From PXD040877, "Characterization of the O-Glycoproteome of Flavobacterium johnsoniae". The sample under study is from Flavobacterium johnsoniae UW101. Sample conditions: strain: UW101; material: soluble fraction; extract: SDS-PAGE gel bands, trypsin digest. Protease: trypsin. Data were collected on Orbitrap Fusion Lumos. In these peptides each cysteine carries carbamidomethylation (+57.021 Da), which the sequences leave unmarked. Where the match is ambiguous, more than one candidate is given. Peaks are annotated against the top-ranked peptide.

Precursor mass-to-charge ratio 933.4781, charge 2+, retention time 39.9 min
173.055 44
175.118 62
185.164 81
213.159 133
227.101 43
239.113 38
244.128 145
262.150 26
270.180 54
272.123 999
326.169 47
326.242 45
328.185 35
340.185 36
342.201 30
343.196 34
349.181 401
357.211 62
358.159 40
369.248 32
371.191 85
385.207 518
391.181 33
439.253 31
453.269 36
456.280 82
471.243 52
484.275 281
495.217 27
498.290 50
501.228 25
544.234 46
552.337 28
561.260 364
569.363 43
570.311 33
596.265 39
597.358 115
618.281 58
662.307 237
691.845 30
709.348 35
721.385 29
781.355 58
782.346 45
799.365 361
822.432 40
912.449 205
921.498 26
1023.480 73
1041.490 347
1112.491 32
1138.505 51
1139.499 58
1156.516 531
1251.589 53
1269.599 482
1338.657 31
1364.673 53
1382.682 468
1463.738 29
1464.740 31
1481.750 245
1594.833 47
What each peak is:
175.118	y1+
262.150	y2+
349.181	y3+
561.260	y5+
662.307	y6+
799.365	y7+
912.449	y8+
1041.490	y9+
1156.516	y10+
1269.599	y11+
1382.682	y12+
691.845	y12++
1481.750	y13+
1594.833	y14+
173.055	b2+
272.123	b3+
385.207	b4+
484.275	b5+
597.358	b6+
544.234	y5-NH3+
781.355	y7-H2O+
782.346	y7-NH3+
1023.480	y9-H2O+
1138.505	y10-H2O+
1139.499	y10-NH3+
1251.589	y11-H2O+
1364.673	y12-H2O+
1463.738	y13-H2O+
244.128	a3+
357.211	a4+
456.280	a5+
569.363	a6+
185.164	internal VI-CO
213.159	internal VI
239.113	internal HT
270.180	internal GVI
326.242	internal IVL
342.201	internal LID
358.159	internal IDE
369.248	internal GVIV
471.243	internal LIDE
495.217	internal DEIH
1464.740	y13-H2O+ 13C
Ranking:
- DGVIVLIDEIHTPDSSR [secure, 99%]
PTMs: none
Precursor mass error: -6.1 ppm
Bond coverage: 14 of 16
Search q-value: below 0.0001
Protein match: Phosphoribosylaminoimidazole-succinocarboxamide synthase (purC, A5FGB9)
Protein positions: 209-225
Organism: Flavobacterium johnsoniae
Neutral mass: 1864.942 Da
Residues whose order the peaks leave open: D1-G2, P13-D14